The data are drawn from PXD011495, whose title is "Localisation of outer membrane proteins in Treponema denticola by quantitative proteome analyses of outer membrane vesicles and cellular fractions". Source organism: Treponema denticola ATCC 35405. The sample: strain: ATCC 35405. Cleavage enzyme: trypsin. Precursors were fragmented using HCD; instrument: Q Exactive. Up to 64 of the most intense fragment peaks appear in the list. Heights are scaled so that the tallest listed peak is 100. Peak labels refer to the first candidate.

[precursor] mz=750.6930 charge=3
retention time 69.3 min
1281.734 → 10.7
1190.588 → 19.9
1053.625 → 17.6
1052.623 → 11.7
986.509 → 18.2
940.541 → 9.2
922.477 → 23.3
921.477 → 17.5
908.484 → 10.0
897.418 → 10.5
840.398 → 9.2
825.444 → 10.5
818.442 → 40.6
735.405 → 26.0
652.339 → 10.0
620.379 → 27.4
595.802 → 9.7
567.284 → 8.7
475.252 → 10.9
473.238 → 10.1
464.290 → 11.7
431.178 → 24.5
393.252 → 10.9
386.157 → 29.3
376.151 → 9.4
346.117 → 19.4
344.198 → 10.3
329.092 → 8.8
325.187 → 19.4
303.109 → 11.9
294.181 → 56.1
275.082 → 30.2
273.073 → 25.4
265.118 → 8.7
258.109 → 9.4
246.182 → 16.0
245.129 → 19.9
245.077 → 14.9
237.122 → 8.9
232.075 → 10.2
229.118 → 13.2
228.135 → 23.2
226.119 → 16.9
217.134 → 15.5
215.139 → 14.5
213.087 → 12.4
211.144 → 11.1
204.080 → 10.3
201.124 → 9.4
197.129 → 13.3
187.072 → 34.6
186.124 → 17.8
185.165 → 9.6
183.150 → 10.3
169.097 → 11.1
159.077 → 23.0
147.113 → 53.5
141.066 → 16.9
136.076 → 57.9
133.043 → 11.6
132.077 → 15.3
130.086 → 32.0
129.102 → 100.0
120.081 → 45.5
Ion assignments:
147.11	y1+ +K
294.18	y2+ +F
393.25	y3+ +V
197.13	y3++
464.29	y4+ +A
620.38	y6+ +GV
735.41	y7+ +N(deam)
986.51	y10+ +GGH
567.28	y11++ +F
1190.59	y12+ +G
595.80	y12++
652.34	y13++ +L
187.07	b2+ +GE
129.10	y1-H2O+
130.09	y1-NH3+
159.08	a2+
228.14	internal-GVA
346.12	internal-NC(cam)A
120.08	Imm-F
133.04	Imm-C(cam)
Proposed peptides:
1) GEINC(cam)AASGSLGFGGHN(deam)GVAVFK | secure, 99%
Modified residues: carbamidomethylation on C5 and deamidation on N17; Molecular formula: C97H148N28O32S; Calculated mass: 2249.0535 Da; Precursor error: +1.6 ppm; Intensity explained: 45%; Backbone bonds with an ion: 11 of 22; Protein match: 3-oxoacyl-[acyl-carrier-protein] synthase 2 (fabF, Q73RP7); Residues: 386-408; Measured neutral mass: 2249.057 Da; Order not fixed by the main ion series: G1-E2, I3-S10, G14-H16, G18-V19